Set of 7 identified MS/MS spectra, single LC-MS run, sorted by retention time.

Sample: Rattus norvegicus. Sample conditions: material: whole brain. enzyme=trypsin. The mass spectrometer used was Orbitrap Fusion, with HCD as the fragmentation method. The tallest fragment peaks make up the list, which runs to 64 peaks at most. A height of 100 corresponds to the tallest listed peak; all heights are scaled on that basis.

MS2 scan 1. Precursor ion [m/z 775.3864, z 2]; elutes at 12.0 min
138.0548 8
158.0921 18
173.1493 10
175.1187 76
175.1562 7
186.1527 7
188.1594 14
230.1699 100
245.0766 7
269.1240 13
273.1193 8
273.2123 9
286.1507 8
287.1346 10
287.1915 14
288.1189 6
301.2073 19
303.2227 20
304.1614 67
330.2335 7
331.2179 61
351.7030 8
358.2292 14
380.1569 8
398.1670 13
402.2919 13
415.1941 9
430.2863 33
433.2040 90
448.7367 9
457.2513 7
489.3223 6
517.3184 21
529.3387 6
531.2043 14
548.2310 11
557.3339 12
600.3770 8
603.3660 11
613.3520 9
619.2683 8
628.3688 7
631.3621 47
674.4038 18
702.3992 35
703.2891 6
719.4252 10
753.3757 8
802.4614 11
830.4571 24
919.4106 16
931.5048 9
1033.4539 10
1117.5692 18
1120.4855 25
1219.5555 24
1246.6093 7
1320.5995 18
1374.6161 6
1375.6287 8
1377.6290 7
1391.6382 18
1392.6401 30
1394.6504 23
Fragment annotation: 175.1187 y1 +R, 304.1614 y2 +E, 433.2040 y3 +E, 548.2310 y4 +D, 619.2683 y5 +A, 919.4106 y8 +AQT, 1033.4539 y9 +N, 1120.4855 y10 +S, 1219.5555 y11 +V, 331.2179 b1 +(+229.16)-T, 430.2863 b2 +V, 517.3184 b3 +S, 631.3621 b4 +N, 702.3992 b5 +A, 830.4571 b6 +Q, 931.5048 b7 +T, 1117.5692 b9 +AD, 1246.6093 b10 +E, 158.0921 y1-NH3, 286.1507 y2-H2O, 287.1346 y2-NH3, 415.1941 y3-H2O, 531.2043 y4-NH3, 703.2891 y6-NH3, 613.3520 b4-H2O, 303.2227 a1, 402.2919 a2, 489.3223 a3, 603.3660 a4, 674.4038 a5, 802.4614 a6, 245.0766 internal-DE, 273.1193 internal-SNA, 288.1189 internal-TAD, 230.1699 tag ion
Plausible peptides:
1. (+229.16)-TVSNAQTADEER, 0.99
Precursor mass error: -0.0 ppm; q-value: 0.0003; Protein's organism: Rattus norvegicus; Stretches of unproven order: none

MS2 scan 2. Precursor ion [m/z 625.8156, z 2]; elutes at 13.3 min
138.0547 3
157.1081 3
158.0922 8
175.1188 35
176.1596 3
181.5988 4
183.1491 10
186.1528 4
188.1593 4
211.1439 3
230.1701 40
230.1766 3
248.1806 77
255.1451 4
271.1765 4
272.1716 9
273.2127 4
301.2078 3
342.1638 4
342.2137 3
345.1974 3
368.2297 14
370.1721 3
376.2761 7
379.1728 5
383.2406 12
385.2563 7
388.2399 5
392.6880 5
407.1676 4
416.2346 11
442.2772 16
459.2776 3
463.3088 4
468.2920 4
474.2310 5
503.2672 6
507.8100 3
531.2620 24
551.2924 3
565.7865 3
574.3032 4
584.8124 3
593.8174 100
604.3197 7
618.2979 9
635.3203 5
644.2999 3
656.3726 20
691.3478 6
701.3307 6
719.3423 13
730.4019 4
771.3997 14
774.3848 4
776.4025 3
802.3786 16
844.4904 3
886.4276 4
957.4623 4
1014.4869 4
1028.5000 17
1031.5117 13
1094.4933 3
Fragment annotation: 175.1188 y1 +R, 385.2563 y3 +PI, 301.2078 b1 +(+229.16)-A, 416.2346 b2 +D, 531.2620 b3 +D, 618.2979 b4 +S, 719.3423 b5 +T, 157.1081 y1-H2O, 158.0922 y1-NH3, 271.1765 y2-NH3, 368.2297 y3-NH3, 468.2920 y4-CH4SO, 656.3726 y6-CH4SO, 771.3997 y7-CH4SO, 886.4276 y8-CH4SO, 701.3307 b5-H2O, 802.3786 b6-CH4SO, 273.2127 a1, 388.2399 a2, 503.2672 a3, 691.3478 a5, 593.8174 parent-CH4SO++, 230.1701 tag ion
Plausible peptides:
1. (+229.16)-ADDSTM(+15.99)PIR, 0.99
Precursor mass error: -0.7 ppm; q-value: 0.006; Protein's organism: Rattus norvegicus; Stretches of unproven order: P7-I8

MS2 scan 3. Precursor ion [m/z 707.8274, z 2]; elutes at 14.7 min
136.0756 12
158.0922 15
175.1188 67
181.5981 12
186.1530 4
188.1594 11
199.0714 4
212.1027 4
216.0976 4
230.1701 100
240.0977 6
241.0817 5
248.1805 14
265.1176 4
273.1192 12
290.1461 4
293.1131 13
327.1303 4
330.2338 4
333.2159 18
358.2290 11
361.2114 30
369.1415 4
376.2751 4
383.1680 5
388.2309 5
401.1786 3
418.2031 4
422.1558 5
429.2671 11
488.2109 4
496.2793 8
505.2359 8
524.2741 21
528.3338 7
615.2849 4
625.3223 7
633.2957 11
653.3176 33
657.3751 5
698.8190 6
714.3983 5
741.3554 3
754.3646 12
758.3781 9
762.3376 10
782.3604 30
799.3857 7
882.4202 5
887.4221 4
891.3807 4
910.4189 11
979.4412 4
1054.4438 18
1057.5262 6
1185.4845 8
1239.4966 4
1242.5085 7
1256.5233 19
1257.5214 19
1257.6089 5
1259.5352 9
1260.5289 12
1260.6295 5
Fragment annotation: 175.1188 y1 +R, 290.1461 y2 +D, 418.2031 y3 +Q, 505.2359 y4 +S, 633.2957 y5 +Q, 762.3376 y6 +E, 891.3807 y7 +E, 1054.4438 y8 +Y, 361.2114 b1 +(+229.16)-M, 524.2741 b2 +Y, 653.3176 b3 +E, 782.3604 b4 +E, 910.4189 b5 +Q, 158.0922 y1-NH3, 273.1192 y2-NH3, 401.1786 y3-NH3, 488.2109 y4-NH3, 615.2849 y5-H2O, 979.4412 b6-H2O, 333.2159 a1, 496.2793 a2, 625.3223 a3, 754.3646 a4, 882.4202 a5, 698.8190 parent-H2O++, 216.0976 internal-QS, 265.1176 internal-YE-CO, 293.1131 internal-YE, 422.1558 internal-YEE, 136.0756 Imm-Y, 230.1701 tag ion
Plausible peptides:
1. (+229.16)-MYEEQSQDR, 0.99
Precursor mass error: +0.4 ppm; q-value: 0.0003; Protein's organism: Rattus norvegicus; Stretches of unproven order: none

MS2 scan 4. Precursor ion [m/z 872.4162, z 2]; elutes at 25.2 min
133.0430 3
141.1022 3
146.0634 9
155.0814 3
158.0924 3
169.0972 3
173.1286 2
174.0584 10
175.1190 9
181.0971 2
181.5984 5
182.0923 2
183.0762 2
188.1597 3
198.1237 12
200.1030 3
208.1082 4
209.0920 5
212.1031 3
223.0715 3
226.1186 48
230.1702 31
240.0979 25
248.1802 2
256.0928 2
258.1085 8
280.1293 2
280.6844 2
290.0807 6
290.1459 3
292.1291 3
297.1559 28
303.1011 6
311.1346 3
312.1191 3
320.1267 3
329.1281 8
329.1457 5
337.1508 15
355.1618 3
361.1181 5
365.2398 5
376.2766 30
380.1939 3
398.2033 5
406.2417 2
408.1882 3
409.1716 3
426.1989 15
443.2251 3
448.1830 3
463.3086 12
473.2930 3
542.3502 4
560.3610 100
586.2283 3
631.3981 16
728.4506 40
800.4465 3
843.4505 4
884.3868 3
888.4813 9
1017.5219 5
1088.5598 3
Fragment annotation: 376.2766 y1 +K(+229.16), 463.3086 y2 +S, 560.3610 y3 +P, 631.3981 y4 +A, 728.4506 y5 +P, 888.4813 y6 +C(+57.02), 1017.5219 y7 +E, 1088.5598 y8 +A, 174.0584 b1 +(+42.01)-M, 303.1011 b2 +E, 542.3502 y3-H2O, 146.0634 a1, 141.1022 internal-PA-CO, 169.0972 internal-PA, 198.1237 internal-QP-CO, 200.1030 internal-QA, 226.1186 internal-QP, 240.0979 internal-EQ-H2O, 258.1085 internal-EQ, 290.0807 internal-EC(+57.02), 297.1559 internal-PQA, 311.1346 internal-QAE-H2O, 329.1281 internal-C(+57.02)PA, 329.1457 internal-QAE, 337.1508 internal-EQP-H2O, 355.1618 internal-EQP, 361.1181 internal-AEC(+57.02), 426.1989 internal-PQAE, 586.2283 internal-PQAEC(+57.02), 133.0430 Imm-C(cam), 230.1702 tag ion
Plausible peptides:
1. (+42.01)-MEQPQAEC(+57.02)PAPSK(+229.16), 0.99
Precursor mass error: +0.5 ppm; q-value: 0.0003; Protein's organism: Rattus norvegicus; Stretches of unproven order: Q3-Q5

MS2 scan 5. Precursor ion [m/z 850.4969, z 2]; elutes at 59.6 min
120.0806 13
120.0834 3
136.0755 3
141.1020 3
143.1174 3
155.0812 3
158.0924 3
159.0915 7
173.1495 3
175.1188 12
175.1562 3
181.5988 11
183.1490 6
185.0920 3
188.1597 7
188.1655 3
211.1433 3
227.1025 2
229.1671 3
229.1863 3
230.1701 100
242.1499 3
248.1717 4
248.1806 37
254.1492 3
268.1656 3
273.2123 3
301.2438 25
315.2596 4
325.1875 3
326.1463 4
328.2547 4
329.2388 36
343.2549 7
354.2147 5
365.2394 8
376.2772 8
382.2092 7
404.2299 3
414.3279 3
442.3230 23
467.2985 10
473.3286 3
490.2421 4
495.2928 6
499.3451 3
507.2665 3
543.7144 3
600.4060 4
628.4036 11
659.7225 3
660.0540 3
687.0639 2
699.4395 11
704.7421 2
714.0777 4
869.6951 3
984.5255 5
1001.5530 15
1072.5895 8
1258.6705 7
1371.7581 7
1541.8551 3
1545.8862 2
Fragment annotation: 175.1188 y1 +R, 507.2665 y4 +FGQ, 1001.5530 y10, 1072.5895 y11 +A, 1258.6705 y12 +W, 1371.7581 y13 +I, 329.2388 b1 +(+229.16)-V, 442.3230 b2 +I, 628.4036 b3 +W, 699.4395 b4 +A, 158.0924 y1-NH3, 490.2421 y4-NH3, 984.5255 y10-NH3, 301.2438 a1, 414.3279 a2, 600.4060 a3, 268.1656 internal-PLG, 325.1875 internal-PLGG, 382.2092 internal-PLGGG, 495.2928 internal-PLGGGI, 120.0806 Imm-F, 159.0915 Imm-W, 230.1701 tag ion
Plausible peptides:
1. (+229.16)-VIWAPLGGGIFGQR, 0.90
Precursor mass error: +1.2 ppm; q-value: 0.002; Protein's organism: Rattus norvegicus; Stretches of unproven order: P5-I10, F11-Q13

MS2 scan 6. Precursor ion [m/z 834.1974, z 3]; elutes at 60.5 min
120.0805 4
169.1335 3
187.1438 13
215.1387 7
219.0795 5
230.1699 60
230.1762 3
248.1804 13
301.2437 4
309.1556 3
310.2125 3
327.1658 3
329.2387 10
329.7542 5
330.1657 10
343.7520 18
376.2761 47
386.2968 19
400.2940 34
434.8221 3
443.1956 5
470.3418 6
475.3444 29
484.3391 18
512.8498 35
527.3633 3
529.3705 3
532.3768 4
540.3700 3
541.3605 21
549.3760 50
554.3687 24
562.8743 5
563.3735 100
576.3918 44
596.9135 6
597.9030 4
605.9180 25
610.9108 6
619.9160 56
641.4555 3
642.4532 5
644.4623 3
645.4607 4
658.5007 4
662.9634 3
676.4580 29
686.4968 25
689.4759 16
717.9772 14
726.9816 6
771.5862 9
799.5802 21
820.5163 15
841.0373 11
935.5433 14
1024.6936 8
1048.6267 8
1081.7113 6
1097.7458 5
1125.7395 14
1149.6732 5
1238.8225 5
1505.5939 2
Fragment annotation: 376.2761 y1 +K(+229.16), 475.3444 y2 +V, 576.3918 y3 +T, 689.4759 y4 +L, 820.5163 y5 +M, 935.5433 y6 +D, 1048.6267 y7 +L, 1149.6732 y8 +T, 329.2387 b1 +(+229.16)-V, 686.4968 b2 +K(+229.16), 343.7520 b2++, 799.5802 b3 +I, 400.2940 b3++, 484.3391 b5++ +PA, 1024.6936 b6 +G, 512.8498 b6++, 1125.7395 b7 +T, 563.3735 b7++, 1238.8225 b8 +I, 619.9160 b8++, 676.4580 b9++ +L, 726.9816 b10++ +T, 841.0373 b12++ +LD, 554.3687 b7-H2O++, 610.9108 b8-H2O++, 717.9772 b10-H2O++, 301.2437 a1, 658.5007 a2, 771.5862 a3, 1097.7458 a7, 187.1438 internal-TI-CO, 215.1387 internal-TI, 327.1658 internal-PAGT, 330.1657 internal-TLD, 230.1699 tag ion
Plausible peptides:
1. (+229.16)-VK(+229.16)IPAGTILTLDMLTVK(+229.16), 0.99
Precursor mass error: +0.9 ppm; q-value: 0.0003; Stretches of unproven order: P4-A5

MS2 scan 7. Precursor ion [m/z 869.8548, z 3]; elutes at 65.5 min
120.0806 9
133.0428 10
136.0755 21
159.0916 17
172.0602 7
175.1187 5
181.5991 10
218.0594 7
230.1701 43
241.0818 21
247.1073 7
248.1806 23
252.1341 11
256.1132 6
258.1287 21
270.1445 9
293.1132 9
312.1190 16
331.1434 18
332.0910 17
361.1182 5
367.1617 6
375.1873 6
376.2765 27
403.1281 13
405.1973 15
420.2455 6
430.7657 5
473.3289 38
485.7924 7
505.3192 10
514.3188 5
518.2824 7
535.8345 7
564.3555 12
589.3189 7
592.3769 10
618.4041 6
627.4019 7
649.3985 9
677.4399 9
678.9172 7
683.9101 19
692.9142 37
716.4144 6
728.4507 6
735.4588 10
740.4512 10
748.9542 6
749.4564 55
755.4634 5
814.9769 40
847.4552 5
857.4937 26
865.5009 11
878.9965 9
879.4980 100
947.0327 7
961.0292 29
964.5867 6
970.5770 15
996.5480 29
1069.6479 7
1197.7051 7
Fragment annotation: 376.2765 y1 +K(+229.16), 505.3192 y2 +E, 618.4041 y3 +L, 755.4634 y4 +H, 514.3188 b3 +(+229.16)-NIG, 627.4019 b4 +L, 728.4507 b5 +T, 857.4937 b6 +E, 970.5770 b7 +L, 1069.6479 b8 +V, 1197.7051 b9 +Q, 420.2455 y5-NH3++, 230.1701 tag ion
Plausible peptides:
1. (+229.16)-NIGLTELVQIIINTTHLEK(+229.16), 0.90
Precursor mass error: +0.5 ppm; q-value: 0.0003; Protein's organism: Rattus norvegicus; Stretches of unproven order: N1-G3, I10-T15